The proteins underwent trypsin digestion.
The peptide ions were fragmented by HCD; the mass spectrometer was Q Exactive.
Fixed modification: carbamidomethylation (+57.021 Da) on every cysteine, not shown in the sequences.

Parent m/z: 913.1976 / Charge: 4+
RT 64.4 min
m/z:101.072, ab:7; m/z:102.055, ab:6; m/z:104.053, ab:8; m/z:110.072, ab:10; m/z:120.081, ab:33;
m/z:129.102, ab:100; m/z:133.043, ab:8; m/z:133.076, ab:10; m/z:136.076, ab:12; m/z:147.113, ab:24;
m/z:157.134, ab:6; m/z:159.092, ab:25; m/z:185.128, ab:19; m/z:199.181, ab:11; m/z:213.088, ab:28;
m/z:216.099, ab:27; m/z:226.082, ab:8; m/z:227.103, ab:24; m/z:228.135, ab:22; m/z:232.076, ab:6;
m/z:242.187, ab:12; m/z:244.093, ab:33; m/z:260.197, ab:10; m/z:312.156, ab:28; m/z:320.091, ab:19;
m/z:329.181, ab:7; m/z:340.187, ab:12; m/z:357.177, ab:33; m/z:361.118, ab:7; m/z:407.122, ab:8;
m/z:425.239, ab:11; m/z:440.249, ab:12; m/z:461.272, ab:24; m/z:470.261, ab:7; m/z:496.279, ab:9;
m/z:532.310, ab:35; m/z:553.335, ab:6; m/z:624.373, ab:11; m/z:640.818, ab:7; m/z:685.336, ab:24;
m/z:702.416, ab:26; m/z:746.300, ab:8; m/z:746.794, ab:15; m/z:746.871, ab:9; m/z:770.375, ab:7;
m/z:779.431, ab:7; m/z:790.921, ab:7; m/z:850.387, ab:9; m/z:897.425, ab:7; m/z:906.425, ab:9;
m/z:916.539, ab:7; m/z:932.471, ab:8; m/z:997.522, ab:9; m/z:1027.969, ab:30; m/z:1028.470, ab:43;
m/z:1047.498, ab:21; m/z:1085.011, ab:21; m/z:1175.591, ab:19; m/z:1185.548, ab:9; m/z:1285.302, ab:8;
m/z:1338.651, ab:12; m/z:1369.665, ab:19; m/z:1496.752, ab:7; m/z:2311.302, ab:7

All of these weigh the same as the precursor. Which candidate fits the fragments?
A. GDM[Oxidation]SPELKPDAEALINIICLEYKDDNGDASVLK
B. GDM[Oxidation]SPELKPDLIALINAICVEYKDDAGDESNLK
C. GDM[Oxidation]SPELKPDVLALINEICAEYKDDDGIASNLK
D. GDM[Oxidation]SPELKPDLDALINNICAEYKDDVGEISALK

C, that is, GDM[Oxidation]SPELKPDVLALINEICAEYKDDDGIASNLK. Series b and y, matched ions: 5 for A, 7 for B, 17 for C and 5 for D.

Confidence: 0.99
Annotation: y1 = 147.113, y2 = 260.197, y4 = 461.272, y5 = 532.310, y7 = 702.416, y9 = 932.471, y10 = 1047.498, y11 = 1175.591, y12 = 1338.651, y16(2+) = 906.425, y18(2+) = 1027.969, b3 = 320.091, b4 = 407.122, b7 = 746.300, b11 = 1185.548, b13 = 1369.665, b13(2+) = 685.336, y1-H2O = 129.102, y2-H2O = 242.187, y16-H2O(2+) = 897.425, b12-H2O(2+) = 640.818, internal PDV = 312.156, internal GIAS = 329.181, internal PEL = 340.187, internal INE = 357.177, internal CAE = 361.118, internal PDVL = 425.239, internal KPDV = 440.249, internal LINE = 470.261, internal PDVLA = 496.279, immonium E = 102.055, immonium M = 104.053, immonium C(cam) = 133.043, immonium Y = 136.076, y18(2+) isotope = 1028.470